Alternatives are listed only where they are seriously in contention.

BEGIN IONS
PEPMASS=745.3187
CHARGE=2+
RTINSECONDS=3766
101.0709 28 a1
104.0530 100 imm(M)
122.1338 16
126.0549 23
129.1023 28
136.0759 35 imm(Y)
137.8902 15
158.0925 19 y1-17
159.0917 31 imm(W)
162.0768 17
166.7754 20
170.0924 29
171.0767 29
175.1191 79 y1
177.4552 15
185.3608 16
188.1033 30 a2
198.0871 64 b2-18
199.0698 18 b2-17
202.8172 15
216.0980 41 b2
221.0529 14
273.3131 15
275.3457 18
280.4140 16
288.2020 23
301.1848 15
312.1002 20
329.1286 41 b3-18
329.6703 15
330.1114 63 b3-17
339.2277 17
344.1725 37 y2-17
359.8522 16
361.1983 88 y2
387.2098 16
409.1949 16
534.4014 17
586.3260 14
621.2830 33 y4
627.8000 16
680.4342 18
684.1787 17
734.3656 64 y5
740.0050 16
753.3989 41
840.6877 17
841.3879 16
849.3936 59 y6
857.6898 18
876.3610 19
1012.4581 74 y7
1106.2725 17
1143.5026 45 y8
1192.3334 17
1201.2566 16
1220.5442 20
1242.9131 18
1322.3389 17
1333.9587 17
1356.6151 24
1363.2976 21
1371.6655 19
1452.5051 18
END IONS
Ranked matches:
- QSMMYDLMEWR | firm
Modifications: none
Monoisotopic mass: 1488.6200 Da
Error: +1.9 ppm
Explained intensity: 53%
Protein: Dedicator of cytokinesis protein 2 (DOCK2, Q92608)
Protein positions: 118-128
Protein's organism: Homo sapiens
Neutral mass: 1488.623 Da
Residues the ladder does not order: Q1-S2, M8-E9

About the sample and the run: Sample species: Homo sapiens. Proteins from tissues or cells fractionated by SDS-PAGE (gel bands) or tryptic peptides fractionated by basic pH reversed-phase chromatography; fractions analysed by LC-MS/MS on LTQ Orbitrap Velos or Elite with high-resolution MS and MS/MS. Recorded for this sample: clinical group: histologically normal; time: adult; material: monocytes; extract: basic reversed-phase peptide fractionation; method: basic reversed-phase fractionation, LTQ Orbitrap Velos; fraction: 23. Fragmentation: HCD.